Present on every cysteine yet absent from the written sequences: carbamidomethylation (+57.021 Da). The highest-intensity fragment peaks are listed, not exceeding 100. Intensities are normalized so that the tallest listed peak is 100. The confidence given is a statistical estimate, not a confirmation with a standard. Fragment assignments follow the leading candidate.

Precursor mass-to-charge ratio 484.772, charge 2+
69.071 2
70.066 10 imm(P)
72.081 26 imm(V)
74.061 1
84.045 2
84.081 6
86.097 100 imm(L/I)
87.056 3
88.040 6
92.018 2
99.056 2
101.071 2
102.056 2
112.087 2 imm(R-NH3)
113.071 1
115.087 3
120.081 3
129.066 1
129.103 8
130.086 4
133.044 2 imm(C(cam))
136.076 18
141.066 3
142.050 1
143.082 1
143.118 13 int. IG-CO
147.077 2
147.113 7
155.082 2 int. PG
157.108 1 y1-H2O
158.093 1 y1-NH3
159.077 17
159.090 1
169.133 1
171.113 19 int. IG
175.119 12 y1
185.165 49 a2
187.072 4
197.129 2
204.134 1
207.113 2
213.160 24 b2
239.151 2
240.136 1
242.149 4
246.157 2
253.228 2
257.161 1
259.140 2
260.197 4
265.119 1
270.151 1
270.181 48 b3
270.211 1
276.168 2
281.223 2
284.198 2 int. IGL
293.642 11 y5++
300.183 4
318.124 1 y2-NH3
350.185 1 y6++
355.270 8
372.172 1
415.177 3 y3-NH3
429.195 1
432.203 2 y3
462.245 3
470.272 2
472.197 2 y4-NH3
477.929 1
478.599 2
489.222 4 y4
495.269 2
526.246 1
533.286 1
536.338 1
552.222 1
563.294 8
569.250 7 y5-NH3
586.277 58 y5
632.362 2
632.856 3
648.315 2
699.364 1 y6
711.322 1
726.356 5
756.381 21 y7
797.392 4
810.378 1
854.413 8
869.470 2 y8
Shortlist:
1. VIGLPGPCR 0.99
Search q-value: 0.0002; Precursor neutral mass: 967.529 Da; Residues the ladder does not order: P7-C8

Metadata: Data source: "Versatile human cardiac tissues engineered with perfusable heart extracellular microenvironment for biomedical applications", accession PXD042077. Sample origin: Sus scrofa domesticus. Experimental condition: material: decellularized heart extracellular matrix hydrogel. Enzymatic digestion was performed using trypsin. MS/MS on Q Exactive HF, fragmentation by HCD.